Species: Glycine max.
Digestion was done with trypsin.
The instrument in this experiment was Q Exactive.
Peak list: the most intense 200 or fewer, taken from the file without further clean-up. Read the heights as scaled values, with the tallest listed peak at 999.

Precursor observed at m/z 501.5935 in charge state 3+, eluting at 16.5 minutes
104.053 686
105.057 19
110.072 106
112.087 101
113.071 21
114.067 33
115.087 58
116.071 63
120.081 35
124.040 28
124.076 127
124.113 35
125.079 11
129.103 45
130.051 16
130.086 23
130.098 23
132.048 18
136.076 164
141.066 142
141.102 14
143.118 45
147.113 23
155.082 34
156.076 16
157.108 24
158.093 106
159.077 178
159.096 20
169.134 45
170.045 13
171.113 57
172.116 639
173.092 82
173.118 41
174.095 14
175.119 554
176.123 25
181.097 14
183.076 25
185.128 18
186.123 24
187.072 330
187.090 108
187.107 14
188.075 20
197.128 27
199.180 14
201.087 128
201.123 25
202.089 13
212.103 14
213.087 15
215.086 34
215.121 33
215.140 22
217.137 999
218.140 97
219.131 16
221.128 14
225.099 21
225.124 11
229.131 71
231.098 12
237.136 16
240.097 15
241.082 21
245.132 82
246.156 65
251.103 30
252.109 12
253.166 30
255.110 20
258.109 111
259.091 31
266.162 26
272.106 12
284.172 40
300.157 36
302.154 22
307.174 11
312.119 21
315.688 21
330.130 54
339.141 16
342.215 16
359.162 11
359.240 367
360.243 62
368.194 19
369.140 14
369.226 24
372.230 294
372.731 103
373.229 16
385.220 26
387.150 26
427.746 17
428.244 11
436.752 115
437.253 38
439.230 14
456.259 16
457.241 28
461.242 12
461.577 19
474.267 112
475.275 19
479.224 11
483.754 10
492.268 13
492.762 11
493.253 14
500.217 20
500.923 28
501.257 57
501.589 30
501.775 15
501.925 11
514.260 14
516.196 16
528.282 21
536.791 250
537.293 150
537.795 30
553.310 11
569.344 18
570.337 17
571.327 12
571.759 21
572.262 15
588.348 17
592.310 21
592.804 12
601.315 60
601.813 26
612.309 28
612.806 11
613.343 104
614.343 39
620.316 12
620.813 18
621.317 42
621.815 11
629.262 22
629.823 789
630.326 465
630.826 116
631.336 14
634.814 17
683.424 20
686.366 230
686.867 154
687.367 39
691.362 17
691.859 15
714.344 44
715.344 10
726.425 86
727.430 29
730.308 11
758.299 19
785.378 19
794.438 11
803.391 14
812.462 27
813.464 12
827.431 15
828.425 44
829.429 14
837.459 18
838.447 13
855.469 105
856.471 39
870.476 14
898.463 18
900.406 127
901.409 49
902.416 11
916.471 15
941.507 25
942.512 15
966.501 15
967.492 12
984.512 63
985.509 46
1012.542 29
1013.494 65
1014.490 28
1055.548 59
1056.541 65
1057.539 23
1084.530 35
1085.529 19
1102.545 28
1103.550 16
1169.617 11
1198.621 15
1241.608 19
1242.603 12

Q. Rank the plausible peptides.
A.
* MLGEAEEIRDIAR, probability 99%

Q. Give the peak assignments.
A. imm(M) (104.05), imm(M) M+1 (105.06), imm(R-17) (112.09), int. LG-28 (143.12), y1-18 (157.11), y1-17 (158.09), int. GE-28 (159.08), y1-17 M+1 (159.10), int. LG (171.11), int. EA-28 (173.09), int. EA-28 M+1 (174.10), y1 (175.12), y1 M+1 (176.12), int. EA-18 (183.08), int. IA (185.13), int. GE (187.07), int. GE M+1 (188.08), int. EA (201.09), int. EA M+1 (202.09), a2 (217.14), a2 M+1 (218.14), y2-17 (229.13), int. EE-28 (231.10), int. GEA-18 (240.10), int. EE-18 (241.08), b2 (245.13), y2 (246.16), int. GEA (258.11), int. EE (259.09), int. LGE (300.16), b3 (302.15), y5-17^2 (307.17), int. EAE-18 (312.12), y5^2 (315.69), int. EAE (330.13), y3-17 (342.22), y3 (359.24), y3 M+1 (360.24), y6^2 (372.23), y6^2 M+1 (372.73), y6^2 M+2 (373.23), int. IRD (385.22), int. GEAE (387.15), y7-18^2 (427.75), y7-18^2 M+1 (428.24), y7^2 (436.75), y7^2 M+1 (437.25), y4-18 (456.26), y4-17 (457.24), y4 (474.27), y4 M+1 (475.28), y8-18^2 (492.27), y8-17^2 (492.76), p^3 (501.59), p^3 M+1 (501.93), int. EIRD (514.26), y9-17^2 (528.28), y9^2 (536.79), y9^2 M+1 (537.29), y9^2 M+2 (537.80), y10-18^2 (592.31), y10-17^2 (592.80), y10^2 (601.32), y10^2 M+1 (601.81), y5-17 (613.34), y5-17 M+1 (614.34), y11-18^2 (620.81), y11^2 (629.82), y11^2 M+1 (630.33), y11^2 M+2 (630.83), y12^2 (686.37), y12^2 M+1 (686.87), y12^2 M+2 (687.37), y6-17 (726.43), y6-17 M+1 (727.43), y7-17 (855.47), y7-17 M+1 (856.47), y8-17 (984.51), y8-17 M+1 (985.51), y9-17 (1055.55), y11-17 (1241.61), y11-17 M+1 (1242.60)

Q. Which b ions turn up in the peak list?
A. b2 and b3.

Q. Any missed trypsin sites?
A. Cleavage did not occur after R9; the total is 1.

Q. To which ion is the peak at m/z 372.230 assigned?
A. m/z 372.230 is identified as y6^2, representing the last 6 residues (IRDIAR), charge 2+.

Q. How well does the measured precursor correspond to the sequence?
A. The mass error is +1.9 ppm, as the calculated m/z is 501.5926.